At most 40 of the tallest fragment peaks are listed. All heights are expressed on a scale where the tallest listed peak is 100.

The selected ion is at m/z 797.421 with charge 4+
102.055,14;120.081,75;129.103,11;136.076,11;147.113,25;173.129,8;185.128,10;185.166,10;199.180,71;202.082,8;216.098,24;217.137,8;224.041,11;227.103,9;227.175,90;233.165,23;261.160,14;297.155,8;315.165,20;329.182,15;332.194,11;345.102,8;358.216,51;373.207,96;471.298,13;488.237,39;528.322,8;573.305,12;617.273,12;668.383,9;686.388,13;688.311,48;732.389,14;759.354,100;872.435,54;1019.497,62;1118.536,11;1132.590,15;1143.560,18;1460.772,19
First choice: IIMLGSAIDDNVANSIVSQLLFLAAEDPEK
P(correct): 99%
Calculated monoisotopic mass: 3185.6530 Da | Share of listed intensity explained: 92% | Bond coverage: 16 of 29 | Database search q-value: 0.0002 | Protein's organism: Bacillus subtilis | Precursor neutral mass: 3185.655 Da
Ion assignments: 759.35 [y7+]; 373.21 [y3+]; 227.18 [b2+]; 120.08 [imm(F)]; 199.18 [a2+]; 1019.50 [y9+]; 872.44 [y8+]; 358.22 [b3+]; 688.31 [y6+]; 488.24 [y4+]; 147.11 [y1+]; 216.10 [internal SQ]; 233.17 [internal LF-CO]; 315.17 [internal NSI]; 1460.77 [y13+]; 1143.56 [b11+]; 1132.59 [y10+]; 329.18 [internal SQL]; 102.06 [imm(E)]; 261.16 [internal LF]; 686.39 [b7+]; 471.30 [b4+]; 617.27 [y5+]; 129.10 [y1-H2O+]; 332.19 [internal FLA]; 185.13 [internal AI]; 668.38 [b7-H2O+]; 227.10 [internal PE]; 345.10 [internal DDN]; 528.32 [b5+]; 297.16 [internal NSI-H2O]; 202.08 [internal NS]

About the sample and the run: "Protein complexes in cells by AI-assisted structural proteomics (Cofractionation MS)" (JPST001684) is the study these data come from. Biological source: Bacillus subtilis subsp. subtilis str. 168. The sample: strain: 168. Digest: trypsin. Analysis was carried out on Q Exactive.